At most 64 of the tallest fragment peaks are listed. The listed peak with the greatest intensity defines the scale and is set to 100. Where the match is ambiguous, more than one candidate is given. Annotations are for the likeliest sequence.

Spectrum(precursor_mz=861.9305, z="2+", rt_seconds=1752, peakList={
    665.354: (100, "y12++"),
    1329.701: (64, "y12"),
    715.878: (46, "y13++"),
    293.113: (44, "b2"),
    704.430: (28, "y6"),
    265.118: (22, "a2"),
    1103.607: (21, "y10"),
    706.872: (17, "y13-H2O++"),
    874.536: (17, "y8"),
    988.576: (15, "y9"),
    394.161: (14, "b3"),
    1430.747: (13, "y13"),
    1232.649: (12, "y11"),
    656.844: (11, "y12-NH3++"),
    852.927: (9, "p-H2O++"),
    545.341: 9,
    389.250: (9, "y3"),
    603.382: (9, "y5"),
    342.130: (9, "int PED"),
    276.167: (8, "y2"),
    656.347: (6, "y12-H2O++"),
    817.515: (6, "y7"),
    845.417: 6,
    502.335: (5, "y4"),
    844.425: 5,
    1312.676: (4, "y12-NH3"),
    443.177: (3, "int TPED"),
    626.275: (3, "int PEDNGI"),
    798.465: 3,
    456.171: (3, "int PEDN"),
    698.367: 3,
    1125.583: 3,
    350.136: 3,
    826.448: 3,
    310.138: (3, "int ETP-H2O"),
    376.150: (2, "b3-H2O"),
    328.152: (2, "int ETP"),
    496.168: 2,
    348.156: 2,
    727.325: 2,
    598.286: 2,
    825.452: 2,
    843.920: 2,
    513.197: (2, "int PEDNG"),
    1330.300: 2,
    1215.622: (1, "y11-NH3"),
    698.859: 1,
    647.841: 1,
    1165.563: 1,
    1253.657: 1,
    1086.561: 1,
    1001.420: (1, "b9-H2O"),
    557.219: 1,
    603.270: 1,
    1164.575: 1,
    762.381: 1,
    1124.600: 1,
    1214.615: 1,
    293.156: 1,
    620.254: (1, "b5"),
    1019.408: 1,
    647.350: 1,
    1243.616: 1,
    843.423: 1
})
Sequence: YETPEDNGITTLLTR [near certain, 99%]
Modified residues: none
Precursor error: -0.4 ppm
Explained intensity: 88%
Bonds covered: 12 of 14
Measured neutral mass: 1721.846 Da

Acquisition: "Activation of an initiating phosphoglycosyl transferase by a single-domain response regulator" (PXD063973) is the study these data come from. Sample species: Myxococcus xanthus DK 1622. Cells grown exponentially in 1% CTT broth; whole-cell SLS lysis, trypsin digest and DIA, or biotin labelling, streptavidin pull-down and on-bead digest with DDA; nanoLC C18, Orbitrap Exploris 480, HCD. Experimental condition: strain: DK1622 background; material: cells. Digestion: trypsin. Spectra from Orbitrap Exploris 480, fragmentation method HCD.